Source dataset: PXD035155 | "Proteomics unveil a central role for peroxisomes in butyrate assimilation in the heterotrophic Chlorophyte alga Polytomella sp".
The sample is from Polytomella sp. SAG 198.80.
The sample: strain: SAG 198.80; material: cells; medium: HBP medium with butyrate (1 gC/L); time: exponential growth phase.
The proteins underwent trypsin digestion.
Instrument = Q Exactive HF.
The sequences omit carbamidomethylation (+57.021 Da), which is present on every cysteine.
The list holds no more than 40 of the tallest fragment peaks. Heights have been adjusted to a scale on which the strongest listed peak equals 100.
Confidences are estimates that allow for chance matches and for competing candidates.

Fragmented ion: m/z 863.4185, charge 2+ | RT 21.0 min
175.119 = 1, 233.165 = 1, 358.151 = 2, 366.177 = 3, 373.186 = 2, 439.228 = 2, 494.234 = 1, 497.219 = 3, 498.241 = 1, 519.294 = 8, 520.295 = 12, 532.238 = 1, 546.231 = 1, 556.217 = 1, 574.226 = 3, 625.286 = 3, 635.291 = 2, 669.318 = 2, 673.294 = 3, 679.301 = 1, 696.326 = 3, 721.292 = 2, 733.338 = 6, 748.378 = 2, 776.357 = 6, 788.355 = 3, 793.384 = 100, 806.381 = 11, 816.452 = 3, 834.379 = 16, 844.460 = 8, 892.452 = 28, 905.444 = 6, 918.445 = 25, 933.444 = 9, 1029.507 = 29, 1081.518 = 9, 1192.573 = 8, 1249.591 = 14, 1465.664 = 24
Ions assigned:
175.119,y1
439.228,y3
625.286,y5
696.326,y6
793.384,y7
892.452,y8
1029.507,y9
1192.573,y10
1249.591,y11
1465.664,y13
733.338,y13 2+
834.379,b7
933.444,b8
776.357,b14 2+
679.301,b6-H2O
635.291,b12-H2O 2+
233.165,a2
806.381,a7
905.444,a8
358.151,int GYH
Proposed peptide: LFSEGYHVPAGETYR
Confidence: 99%
Calculated mass: 1724.8158 Da
Precursor mass error: +3.8 ppm
Intensity explained: 74%
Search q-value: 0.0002